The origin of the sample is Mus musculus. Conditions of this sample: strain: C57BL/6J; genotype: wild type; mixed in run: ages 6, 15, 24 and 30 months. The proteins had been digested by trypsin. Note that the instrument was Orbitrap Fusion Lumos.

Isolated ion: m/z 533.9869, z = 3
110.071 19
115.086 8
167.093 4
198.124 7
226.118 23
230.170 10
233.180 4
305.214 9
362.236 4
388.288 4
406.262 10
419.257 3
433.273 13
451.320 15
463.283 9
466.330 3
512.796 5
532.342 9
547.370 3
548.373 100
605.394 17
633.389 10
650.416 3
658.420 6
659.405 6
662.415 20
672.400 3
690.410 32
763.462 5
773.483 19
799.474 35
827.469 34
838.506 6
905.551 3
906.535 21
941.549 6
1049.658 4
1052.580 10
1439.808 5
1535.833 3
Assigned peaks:
mz,ion
451.320,y1
548.373,y2
773.483,y4
433.273,b1
532.342,b2
633.389,b3
690.410,b4
827.469,b5
1052.580,b7
658.420,y3-H2O
659.405,y3-NH3
672.400,b4-H2O
605.394,a3
662.415,a4
799.474,a5
198.124,internal-PQ-CO
226.118,internal-PQ
110.071,imm. H
305.214,intact tag
Candidate sequences:
1. [TMTpro]-QVTGHPQPK[TMTpro], very high
Modifications: a TMTpro tag on the N-terminus and a TMTpro tag on K9; Calculated mass: 1598.9390 Da; Precursor mass error: -0.1 ppm; Explained intensity: 76%; Bonds covered: 7 of 8; Protein: Myosin XVB (Myo15b, I7HPW8); Protein positions: 2650-2658; Taxon: Mus musculus; Order taken from the database: P6-Q7